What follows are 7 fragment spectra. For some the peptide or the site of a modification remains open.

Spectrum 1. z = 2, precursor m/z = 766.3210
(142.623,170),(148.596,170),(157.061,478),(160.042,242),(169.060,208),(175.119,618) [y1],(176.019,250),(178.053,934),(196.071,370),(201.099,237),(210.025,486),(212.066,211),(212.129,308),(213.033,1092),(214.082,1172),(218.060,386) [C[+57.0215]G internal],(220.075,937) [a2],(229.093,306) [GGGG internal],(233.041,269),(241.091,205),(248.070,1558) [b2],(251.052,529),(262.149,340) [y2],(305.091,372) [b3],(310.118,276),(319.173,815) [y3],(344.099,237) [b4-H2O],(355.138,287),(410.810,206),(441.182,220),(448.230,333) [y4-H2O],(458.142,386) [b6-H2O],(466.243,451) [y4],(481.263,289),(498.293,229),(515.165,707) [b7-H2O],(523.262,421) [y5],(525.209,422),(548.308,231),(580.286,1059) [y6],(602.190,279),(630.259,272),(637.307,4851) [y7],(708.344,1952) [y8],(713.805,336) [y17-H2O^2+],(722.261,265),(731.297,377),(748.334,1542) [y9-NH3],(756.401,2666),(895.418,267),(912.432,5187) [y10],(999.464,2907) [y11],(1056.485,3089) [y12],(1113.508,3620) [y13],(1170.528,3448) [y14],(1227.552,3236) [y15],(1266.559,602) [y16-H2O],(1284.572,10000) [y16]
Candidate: SC[+57.0215]GGGGGSFGAGGGFGSR (0.99)
Elemental formula: C61H90N22O23S; Cleavage: one end was not made by the enzyme

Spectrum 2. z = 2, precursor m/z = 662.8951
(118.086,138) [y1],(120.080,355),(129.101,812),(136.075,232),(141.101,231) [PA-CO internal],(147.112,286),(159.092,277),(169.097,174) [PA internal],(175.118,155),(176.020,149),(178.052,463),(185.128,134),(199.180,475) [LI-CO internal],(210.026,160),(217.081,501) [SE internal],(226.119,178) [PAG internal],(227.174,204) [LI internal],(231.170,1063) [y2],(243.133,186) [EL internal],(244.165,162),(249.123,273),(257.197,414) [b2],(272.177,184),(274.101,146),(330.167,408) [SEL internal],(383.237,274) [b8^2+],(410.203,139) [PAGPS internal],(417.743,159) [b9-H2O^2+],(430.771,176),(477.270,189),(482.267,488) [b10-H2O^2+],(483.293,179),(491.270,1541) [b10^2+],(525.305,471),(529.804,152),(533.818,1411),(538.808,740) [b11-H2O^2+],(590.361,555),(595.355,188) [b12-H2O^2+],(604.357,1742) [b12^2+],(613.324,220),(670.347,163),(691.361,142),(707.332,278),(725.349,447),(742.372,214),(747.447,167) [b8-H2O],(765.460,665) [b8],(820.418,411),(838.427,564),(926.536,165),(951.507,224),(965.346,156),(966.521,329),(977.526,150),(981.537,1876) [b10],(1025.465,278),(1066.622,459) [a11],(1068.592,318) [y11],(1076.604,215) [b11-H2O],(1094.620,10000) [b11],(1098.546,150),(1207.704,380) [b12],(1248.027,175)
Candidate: KKPAGPSVSELIV (0.80)

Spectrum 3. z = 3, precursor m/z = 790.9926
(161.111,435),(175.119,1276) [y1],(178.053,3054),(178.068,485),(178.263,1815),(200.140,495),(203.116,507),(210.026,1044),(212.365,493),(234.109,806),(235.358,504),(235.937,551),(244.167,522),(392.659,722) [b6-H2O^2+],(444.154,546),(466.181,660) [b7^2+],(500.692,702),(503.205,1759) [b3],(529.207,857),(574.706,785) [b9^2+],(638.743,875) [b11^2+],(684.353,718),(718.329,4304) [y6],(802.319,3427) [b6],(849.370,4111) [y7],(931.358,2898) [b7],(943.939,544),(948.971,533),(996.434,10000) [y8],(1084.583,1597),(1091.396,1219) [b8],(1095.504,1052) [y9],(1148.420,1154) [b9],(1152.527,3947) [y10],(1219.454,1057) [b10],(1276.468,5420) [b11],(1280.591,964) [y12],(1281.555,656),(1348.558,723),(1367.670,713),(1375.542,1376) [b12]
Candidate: [+57.0215]-REC[+57.0215]PSDEC[+57.0215]GAGVFMGSHFDR (0.40); else RE[+57.0215]C[+57.0215]PSDEC[+57.0215]GAGVFMGSHFDR (0.25)
Positional isomers that this scan does not fully resolve.

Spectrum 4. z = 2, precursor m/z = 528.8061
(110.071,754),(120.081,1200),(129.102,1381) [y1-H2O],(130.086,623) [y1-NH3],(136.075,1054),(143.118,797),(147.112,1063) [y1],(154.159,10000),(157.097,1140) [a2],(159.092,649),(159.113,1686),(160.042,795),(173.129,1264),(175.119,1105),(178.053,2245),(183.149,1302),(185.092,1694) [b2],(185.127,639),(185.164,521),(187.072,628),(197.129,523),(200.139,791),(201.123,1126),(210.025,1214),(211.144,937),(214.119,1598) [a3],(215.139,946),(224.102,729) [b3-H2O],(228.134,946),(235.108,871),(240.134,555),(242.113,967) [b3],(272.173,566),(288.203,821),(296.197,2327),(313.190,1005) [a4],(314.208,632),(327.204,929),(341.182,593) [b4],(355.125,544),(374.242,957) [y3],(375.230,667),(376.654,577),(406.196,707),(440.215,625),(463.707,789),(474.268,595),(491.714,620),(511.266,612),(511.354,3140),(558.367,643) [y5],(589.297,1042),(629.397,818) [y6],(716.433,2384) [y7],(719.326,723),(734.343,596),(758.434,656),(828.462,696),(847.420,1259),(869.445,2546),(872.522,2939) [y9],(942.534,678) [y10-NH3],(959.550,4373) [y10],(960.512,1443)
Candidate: PSGVSAALNLK (0.99)
Elemental formula: C46H81N13O15

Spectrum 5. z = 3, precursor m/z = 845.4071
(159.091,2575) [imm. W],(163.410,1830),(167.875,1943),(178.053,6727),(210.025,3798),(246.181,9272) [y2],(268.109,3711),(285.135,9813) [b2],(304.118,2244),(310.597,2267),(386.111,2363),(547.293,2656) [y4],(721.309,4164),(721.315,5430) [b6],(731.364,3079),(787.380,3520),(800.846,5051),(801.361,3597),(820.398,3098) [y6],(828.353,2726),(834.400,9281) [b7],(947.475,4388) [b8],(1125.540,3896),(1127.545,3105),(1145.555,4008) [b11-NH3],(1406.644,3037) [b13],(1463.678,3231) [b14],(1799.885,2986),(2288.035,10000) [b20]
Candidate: FHGNQHLISGAEDGHIC[+57.0215]IWDVK picked at isotope +1 (0.90)
Elemental formula: C112H165N33O33S

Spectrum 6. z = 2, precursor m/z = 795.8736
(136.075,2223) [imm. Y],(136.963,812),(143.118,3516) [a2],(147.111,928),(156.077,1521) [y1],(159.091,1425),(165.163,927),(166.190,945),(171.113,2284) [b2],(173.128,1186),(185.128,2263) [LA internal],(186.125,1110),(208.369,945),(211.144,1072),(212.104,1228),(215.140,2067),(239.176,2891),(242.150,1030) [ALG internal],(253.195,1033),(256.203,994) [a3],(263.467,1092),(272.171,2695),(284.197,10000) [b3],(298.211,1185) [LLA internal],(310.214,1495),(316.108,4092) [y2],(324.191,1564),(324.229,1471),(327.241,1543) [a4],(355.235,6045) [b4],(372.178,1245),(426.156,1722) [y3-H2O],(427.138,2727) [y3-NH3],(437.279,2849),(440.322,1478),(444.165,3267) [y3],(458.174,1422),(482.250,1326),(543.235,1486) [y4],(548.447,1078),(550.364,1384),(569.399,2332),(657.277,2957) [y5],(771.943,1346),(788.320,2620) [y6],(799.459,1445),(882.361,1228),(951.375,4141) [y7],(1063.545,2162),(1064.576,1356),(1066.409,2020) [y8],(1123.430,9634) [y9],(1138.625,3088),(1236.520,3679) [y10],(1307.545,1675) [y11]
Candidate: GLLALGDYMNVQC[+57.0215]H (0.99)
Elemental formula: C68H107N19O21S2; Cleavage: one end was not made by the enzyme

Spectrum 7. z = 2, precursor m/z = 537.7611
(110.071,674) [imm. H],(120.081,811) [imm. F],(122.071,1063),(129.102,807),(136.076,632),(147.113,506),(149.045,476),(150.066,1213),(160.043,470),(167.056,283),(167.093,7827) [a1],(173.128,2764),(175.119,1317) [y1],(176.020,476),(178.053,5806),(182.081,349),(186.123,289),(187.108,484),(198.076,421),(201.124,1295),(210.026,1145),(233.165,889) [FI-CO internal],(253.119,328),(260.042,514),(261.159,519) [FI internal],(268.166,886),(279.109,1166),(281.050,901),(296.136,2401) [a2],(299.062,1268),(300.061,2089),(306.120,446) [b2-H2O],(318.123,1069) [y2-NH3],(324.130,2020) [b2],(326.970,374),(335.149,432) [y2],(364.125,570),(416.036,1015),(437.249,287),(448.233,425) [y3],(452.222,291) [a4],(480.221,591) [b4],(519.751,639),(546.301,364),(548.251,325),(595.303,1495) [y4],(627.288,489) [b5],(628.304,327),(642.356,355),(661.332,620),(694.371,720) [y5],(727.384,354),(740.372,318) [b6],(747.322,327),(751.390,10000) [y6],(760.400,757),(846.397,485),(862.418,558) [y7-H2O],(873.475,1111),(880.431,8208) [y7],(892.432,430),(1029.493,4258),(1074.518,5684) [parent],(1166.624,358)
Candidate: [+57.0215]-HEGVFIC[+57.0215]R (0.60); else H[+57.0215]EGVFIC[+57.0215]R (0.30)
Positional isomers that this scan does not fully resolve.

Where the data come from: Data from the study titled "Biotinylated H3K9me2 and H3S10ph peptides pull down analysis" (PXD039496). The sample under study is from Mus musculus. Mouse spermatogonial stem cells were differentiated in vitro for 48 h by co-culture with testicular somatic cells, and lysates were used for pull-down with biotinylated histone H3 peptides. Unmodified H3, H3K9me2 and H3S10ph peptide baits (three replicates each) were compared to identify modification-specific binding proteins. Protein cleavage by trypsin. MS instrument: Orbitrap Fusion Lumos. Processing: isotope clusters collapsed and converted to charge 1; other peaks left as measured.